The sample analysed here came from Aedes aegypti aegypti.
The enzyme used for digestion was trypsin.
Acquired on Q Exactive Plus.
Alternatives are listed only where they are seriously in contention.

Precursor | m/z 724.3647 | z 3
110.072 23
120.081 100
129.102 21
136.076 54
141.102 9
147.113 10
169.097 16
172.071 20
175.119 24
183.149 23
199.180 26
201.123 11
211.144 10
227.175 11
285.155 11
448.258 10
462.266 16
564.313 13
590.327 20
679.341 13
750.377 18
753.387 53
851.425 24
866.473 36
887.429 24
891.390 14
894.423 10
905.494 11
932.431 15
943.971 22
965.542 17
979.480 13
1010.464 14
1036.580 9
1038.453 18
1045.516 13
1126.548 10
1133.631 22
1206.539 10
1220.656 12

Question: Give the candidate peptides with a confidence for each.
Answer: KYGVPEEEIFQTADLFER 0.90

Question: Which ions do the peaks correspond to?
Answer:
ion	m/z
immonium F	120.081
immonium Y	136.076
y1	175.119
b4	448.258
y4	564.313
y5	679.341
y6	750.377
y7	851.425
b8	932.431
y8	979.480
b9	1045.516
y9	1126.548

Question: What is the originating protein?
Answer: Calponin (AaeL_AAEL008303, A0A1S4FJ27), residues 76 to 93.

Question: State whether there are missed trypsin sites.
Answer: Missed cleavage count: 1; located after K1.